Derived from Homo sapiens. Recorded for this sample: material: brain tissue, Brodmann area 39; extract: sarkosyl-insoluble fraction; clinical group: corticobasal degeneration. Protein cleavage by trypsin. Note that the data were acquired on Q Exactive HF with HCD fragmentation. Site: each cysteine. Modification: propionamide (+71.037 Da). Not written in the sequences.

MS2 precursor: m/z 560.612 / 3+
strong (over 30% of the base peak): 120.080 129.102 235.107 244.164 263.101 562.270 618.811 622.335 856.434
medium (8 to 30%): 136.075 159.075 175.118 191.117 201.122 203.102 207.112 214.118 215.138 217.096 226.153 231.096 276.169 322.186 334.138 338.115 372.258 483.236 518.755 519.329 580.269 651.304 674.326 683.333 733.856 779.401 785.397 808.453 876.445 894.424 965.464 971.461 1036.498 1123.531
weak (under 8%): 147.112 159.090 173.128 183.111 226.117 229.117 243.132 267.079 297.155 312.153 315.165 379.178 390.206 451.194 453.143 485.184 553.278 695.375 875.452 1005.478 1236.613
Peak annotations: 175.118 y1 +R; 322.186 y2 +F; 226.117 y3^2+ +E; 580.269 y4 +E; 651.304 y5 +A; 779.401 y6 +K; 390.206 y6^2+; 894.424 y7 +D; 965.464 y8 +A; 483.236 y8^2+; 1036.498 y9 +A; 518.755 y9^2+; 1123.531 y10 +S; 562.270 y10^2+; 1236.613 y11 +I; 618.811 y11^2+; 683.333 y12^2+ +E; 733.856 y13^2+ +T; 214.118 b3 +GGV; 315.165 b4 +T; 674.326 y12-H2O^2+; 297.155 b4-H2O; 120.080 Imm-F
ID: GGVTEISAADKAEEFR
Estimated probability: 99%
Alternatives: none
Formula: C71H114N20O27; Calculated mass: 1678.8162 Da; Backbone bonds with an ion: 13 of 15; Taxon: Homo sapiens; Neutral mass: 1678.814 Da